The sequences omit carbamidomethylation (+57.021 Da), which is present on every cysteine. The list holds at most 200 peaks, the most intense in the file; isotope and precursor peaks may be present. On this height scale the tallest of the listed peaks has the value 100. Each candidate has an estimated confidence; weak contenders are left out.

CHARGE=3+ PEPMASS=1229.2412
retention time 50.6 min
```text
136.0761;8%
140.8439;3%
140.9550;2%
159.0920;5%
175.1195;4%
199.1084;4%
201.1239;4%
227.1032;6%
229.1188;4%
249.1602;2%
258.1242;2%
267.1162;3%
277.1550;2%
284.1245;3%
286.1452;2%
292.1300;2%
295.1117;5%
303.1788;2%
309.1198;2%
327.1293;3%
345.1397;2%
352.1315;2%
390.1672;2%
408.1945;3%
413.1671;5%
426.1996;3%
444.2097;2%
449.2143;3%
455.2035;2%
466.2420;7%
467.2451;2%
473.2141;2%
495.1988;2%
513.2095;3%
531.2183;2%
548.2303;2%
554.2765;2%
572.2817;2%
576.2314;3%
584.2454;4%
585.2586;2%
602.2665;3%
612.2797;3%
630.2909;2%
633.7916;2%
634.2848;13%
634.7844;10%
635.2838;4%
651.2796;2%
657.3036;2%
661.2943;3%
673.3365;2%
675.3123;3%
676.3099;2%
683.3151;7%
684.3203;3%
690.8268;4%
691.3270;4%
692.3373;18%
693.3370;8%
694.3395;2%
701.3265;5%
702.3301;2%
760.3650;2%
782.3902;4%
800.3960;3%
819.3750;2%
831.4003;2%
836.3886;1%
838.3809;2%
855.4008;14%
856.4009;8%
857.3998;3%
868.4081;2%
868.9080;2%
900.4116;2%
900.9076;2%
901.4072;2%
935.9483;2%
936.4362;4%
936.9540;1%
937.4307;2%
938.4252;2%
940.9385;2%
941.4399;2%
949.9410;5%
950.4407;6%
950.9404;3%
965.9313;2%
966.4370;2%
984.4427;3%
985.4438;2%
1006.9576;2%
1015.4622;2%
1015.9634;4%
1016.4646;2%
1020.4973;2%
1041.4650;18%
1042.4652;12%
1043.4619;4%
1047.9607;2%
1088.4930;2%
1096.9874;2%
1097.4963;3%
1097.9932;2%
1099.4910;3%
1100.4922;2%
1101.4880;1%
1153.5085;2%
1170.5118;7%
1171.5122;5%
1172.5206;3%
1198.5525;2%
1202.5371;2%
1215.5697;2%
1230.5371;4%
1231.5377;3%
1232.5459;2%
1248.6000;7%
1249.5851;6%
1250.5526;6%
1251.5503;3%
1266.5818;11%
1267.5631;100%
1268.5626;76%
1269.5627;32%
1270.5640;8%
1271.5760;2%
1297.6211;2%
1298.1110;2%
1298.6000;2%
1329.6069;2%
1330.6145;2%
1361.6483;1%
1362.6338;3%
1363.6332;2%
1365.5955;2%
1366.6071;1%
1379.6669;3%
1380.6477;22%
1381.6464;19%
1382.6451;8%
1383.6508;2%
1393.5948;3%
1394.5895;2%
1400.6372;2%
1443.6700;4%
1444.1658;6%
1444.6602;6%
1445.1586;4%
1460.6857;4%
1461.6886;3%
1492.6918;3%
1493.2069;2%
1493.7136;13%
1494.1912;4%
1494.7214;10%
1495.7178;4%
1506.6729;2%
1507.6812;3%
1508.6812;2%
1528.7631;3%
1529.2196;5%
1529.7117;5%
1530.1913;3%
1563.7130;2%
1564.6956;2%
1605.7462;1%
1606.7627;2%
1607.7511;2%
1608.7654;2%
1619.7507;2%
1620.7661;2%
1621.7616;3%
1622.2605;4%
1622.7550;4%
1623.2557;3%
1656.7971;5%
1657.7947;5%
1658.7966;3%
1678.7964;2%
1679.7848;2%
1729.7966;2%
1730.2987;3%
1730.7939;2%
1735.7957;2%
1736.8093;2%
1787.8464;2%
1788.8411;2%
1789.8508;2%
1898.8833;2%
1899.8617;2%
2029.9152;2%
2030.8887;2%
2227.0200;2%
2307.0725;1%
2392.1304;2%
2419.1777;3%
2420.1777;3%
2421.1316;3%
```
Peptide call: VEGGTWAVYERPN[Deamidated]FAGYMYILPQ[Deamidated]GEYPEYQR
Confidence: highly likely, 90%
Chemical formula: C171H237N39O51S
Explained intensity: 73%
Backbone bonds with an ion: 24 of 30
Source protein: Gamma-crystallin S (CRYGS, P22914)
Neutral mass: 3684.702 Da
Peak assignments:
136.0761	Imm-Y
159.0920	Imm-W
175.1195	y1
199.1084	internal PQ[Deamidated]-CO
201.1239	a2
227.1032	internal PQ[Deamidated]
229.1188	b2
249.1602	internal YI-CO
258.1242	internal WA
267.1162	internal YM-CO
277.1550	internal YI
284.1245	internal PQ[Deamidated]G
292.1300	internal YQ
295.1117	internal YM
303.1788	y2
345.1397	internal EGGT
352.1315	internal GYM
390.1672	internal EYP
408.1945	internal MYI
413.1671	internal PQ[Deamidated]GE
426.1996	b5-H2O
444.2097	b5
449.2143	y3-NH3
466.2420	y3
467.2451	y3 M+1
576.2314	internal PQ[Deamidated]GEY
612.2797	b6-H2O
630.2909	b6
634.2848	y10²⁺
634.7844	y10²⁺ M+1
635.2838	y10²⁺ M+2
651.2796	internal PN[Deamidated]FAGY
673.3365	b12²⁺
675.3123	y5-NH3
676.3099	y5-NH3 M+1
683.3151	b7-H2O
684.3203	b7-H2O M+1
690.8268	y11²⁺
691.3270	y11²⁺ M+1
692.3373	y5
693.3370	y5 M+1
694.3395	y5 M+2
701.3265	b7
702.3301	b7 M+1
782.3902	b8-H2O
800.3960	b8
838.3809	y6-NH3
855.4008	y6
856.4009	y6 M+1
857.3998	y6 M+2
868.4081	b16²⁺
868.9080	b16²⁺ M+1
940.9385	b17-H2O²⁺
941.4399	b17-H2O²⁺ M+1
949.9410	b17²⁺
950.4407	b17²⁺ M+1
950.9404	b17²⁺ M+2
984.4427	y7
985.4438	y7 M+1
1006.9576	b18-NH3²⁺
1015.4622	b18²⁺
1015.9634	b18²⁺ M+1
1016.4646	b18²⁺ M+2
1041.4650	y8
1042.4652	y8 M+1
1043.4619	y8 M+2
1096.9874	b19²⁺
1097.4963	b19²⁺ M+1
1097.9932	b19²⁺ M+2
1170.5118	y9
1171.5122	y9 M+1
1172.5206	y9 M+2
1248.6000	b11
1267.5631	y10
1268.5626	y10 M+1
1269.5627	y10 M+2
1270.5640	y10 M+3
1362.6338	y11-H2O
1363.6332	y11-H2O M+1
1380.6477	y11
1381.6464	y11 M+1
1382.6451	y11 M+2
1383.6508	y11 M+3
1443.6700	y23²⁺
1444.1658	y23²⁺ M+1
1444.6602	y23²⁺ M+2
1445.1586	y23²⁺ M+3
1460.6857	b13
1461.6886	b13 M+1
1607.7511	b14
1608.7654	b14 M+1
1621.7616	y26²⁺
1622.2605	y26²⁺ M+1
1622.7550	y26²⁺ M+2
1623.2557	y26²⁺ M+3
1656.7971	y13
1657.7947	y13 M+1
1658.7966	y13 M+2
1678.7964	b15
1787.8464	y14
1788.8411	y14 M+1
1789.8508	y14 M+2
1898.8833	b17
2029.9152	b18

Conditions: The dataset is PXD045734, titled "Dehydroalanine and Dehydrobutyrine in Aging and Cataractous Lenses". The sample originates from Homo sapiens. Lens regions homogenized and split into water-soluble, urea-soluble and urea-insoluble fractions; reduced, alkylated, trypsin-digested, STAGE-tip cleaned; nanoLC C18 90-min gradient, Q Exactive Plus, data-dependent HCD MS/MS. Experimental condition: material: lens fiber cells; extract: urea-insoluble fraction; lens region: outer nucleus. The proteins underwent trypsin digestion. Ion dissociation was performed by HCD.